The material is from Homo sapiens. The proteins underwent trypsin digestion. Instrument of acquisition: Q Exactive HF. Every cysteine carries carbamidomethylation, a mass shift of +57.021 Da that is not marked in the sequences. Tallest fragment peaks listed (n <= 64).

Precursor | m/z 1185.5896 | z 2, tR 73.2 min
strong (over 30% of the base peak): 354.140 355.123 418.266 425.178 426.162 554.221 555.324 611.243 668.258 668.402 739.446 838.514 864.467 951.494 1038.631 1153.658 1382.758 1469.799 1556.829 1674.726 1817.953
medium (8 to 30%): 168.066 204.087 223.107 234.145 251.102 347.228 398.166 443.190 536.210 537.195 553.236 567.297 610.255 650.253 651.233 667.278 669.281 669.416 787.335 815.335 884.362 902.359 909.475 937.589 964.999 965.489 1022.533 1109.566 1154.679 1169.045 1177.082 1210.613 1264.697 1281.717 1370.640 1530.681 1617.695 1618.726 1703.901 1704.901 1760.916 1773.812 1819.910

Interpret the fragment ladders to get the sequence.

Neutral mass 2369.165 Da (precursor m/z 1185.5896, 2+).

y ladder, read from the C-terminal end, beginning with water plus a proton (19.018):
y2 234.145: +215.127 = possibly K + S
y3 347.228: +113.083 = L/I
y4 418.266: +71.038 = A
y5 555.324: +137.058 = H
y7 739.446: +184.122 = possibly A + L/I
y8 838.514: +99.068 = V
y9 937.589: +99.075 = V
y10 1038.631: +101.042 = T
y11 1153.658: +115.027 = D
y12 1281.717: +128.059 = Q
y13 1382.758: +101.041 = T
y14 1469.799: +87.041 = S
y15 1556.829: +87.030 = S
y16 1703.901: +147.072 = F
y17 1760.916: +57.015 = G
y18 1817.953: +57.037 = G
Beyond the last y ion, up to the whole peptide (MH+): 552.22 = a gap, left open

b ladder (N-terminus first), start = proton (1.007):
b? 354.140: +353.133 = a gap, left open
b? 425.178: +71.038 = A
b? 553.236: +128.058 = Q
b? 610.255: +57.019 = G
b? 667.278: +57.023 = G

Sequence with mass gaps: {353.133}AQGGFSSTQDTVV{184.122}HAL{215.127}. L stands for leucine or isoleucine, which have the same mass.

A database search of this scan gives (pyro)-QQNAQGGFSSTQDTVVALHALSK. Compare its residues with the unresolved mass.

353.133: (pyro)-QQN, 353.134 by calculation
184.122: AL, 184.121 by calculation
215.127: SK, 215.127 by calculation
The whole peptide comes to 2369.161 Da, against 2369.165 measured.

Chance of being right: 0.99
What each peak is:
234.15 y2
347.23 y3
418.27 y4
555.32 y5
739.45 y7
838.51 y8
937.59 y9
1038.63 y10
1153.66 y11
1281.72 y12
1382.76 y13
1469.80 y14
1556.83 y15
1703.90 y16
1760.92 y17
1817.95 y18
909.48 y18^2
354.14 b3
425.18 b4
553.24 b5
610.26 b6
667.28 b7
1264.70 y12-NH3
536.21 b5-NH3
650.25 b7-NH3
1177.08 prec-NH3^2
1704.90 y16+i
Probably mixed in: SYLSM(ox)VGSCCTSASPTVCFLK (2+), giving b2 251.10, y4 567.30, y7 864.47, y8 951.49, y9 1022.53, y10 1109.57, y11 1210.61, y12 1370.64, y13 1530.68, y15 1674.73